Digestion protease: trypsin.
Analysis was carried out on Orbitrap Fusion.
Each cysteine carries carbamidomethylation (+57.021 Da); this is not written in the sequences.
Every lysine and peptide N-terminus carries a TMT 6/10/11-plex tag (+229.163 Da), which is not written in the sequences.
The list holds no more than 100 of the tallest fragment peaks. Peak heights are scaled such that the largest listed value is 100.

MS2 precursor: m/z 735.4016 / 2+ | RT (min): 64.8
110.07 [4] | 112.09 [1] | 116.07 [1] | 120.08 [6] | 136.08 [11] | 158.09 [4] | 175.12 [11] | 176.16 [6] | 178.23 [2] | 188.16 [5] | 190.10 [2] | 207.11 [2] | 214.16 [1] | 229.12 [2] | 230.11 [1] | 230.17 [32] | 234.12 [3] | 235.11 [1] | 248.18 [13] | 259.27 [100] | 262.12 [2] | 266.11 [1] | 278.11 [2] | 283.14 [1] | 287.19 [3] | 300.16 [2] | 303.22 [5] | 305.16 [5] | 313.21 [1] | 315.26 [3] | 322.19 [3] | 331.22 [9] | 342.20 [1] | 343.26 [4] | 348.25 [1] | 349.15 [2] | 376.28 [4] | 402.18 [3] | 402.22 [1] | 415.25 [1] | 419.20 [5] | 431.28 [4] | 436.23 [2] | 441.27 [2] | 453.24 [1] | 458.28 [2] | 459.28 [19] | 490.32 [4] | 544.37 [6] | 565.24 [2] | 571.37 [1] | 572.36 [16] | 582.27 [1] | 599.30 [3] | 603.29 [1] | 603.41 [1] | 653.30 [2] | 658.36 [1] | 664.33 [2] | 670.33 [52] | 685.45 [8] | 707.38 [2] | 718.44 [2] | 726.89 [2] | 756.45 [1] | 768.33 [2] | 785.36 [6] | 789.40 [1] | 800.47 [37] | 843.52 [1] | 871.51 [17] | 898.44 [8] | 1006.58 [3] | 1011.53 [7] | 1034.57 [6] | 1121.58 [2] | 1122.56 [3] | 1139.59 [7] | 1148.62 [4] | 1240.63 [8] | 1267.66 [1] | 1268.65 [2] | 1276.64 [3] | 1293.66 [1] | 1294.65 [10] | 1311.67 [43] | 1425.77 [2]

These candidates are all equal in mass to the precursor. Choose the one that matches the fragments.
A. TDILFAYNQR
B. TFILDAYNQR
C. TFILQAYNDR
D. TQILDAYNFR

D; TQILDAYNFR. Matched ions (b and y): 3 for A, 3 for B, 3 for C and 17 for D.

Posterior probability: 99%
Ions assigned: 175.12 [y1], 322.19 [y2], 436.23 [y3], 599.30 [y4], 670.33 [y5], 785.36 [y6], 898.44 [y7], 1011.53 [y8], 1139.59 [y9], 331.22 [b1], 459.28 [b2], 572.36 [b3], 685.45 [b4], 800.47 [b5], 871.51 [b6], 1034.57 [b7], 1148.62 [b8], 158.09 [y1-NH3], 305.16 [y2-NH3], 419.20 [y3-NH3], 582.27 [y4-NH3], 653.30 [y5-NH3], 768.33 [y6-NH3], 1121.58 [y9-H2O], 1122.56 [y9-NH3], 441.27 [b2-H2O], 303.22 [a1], 431.28 [a2], 544.37 [a3], 843.52 [a6], 1006.58 [a7], 726.89 [p-NH3++], 207.11 [internal-AY-CO], 229.12 [internal-LD], 234.12 [internal-NF-CO], 235.11 [internal-AY], 262.12 [internal-NF], 278.11 [internal-YN], 300.16 [internal-LDA], 342.20 [internal-ILD], 349.15 [internal-AYN], 112.09 [Imm-R-NH3], 120.08 [Imm-F], 136.08 [Imm-Y], 230.17 [whole tag]